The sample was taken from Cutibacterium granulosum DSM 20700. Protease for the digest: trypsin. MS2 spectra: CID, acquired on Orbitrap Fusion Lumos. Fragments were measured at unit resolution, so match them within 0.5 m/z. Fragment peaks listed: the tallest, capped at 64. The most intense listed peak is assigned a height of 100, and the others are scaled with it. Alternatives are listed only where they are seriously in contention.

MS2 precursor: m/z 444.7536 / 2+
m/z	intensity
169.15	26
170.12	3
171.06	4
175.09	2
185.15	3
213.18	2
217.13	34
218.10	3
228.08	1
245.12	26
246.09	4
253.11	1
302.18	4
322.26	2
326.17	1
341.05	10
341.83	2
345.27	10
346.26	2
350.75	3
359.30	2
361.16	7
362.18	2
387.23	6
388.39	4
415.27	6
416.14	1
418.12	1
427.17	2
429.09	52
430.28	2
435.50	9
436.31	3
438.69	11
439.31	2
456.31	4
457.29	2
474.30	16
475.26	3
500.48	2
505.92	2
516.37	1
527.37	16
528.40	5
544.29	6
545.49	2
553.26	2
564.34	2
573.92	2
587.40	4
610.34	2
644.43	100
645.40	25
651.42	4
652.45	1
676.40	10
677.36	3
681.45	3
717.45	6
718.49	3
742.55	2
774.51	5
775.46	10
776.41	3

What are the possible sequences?
1) LMGLEGLR, 99%

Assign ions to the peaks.
175.09 -> y1+ | 217.13 -> a2+ | 245.12 -> b2+ | 302.18 -> b3+ | 345.27 -> y3+ | 387.23 -> a4+ | 415.27 -> b4+ | 416.14 -> b4+ iso1 | 456.31 -> y4-H2O+ | 474.30 -> y4+ | 475.26 -> y4+ iso1 | 544.29 -> b5+ | 545.49 -> b5+ iso1 | 587.40 -> y5+ | 644.43 -> y6+ | 645.40 -> y6+ iso1 | 775.46 -> y7+ | 776.41 -> y7+ iso1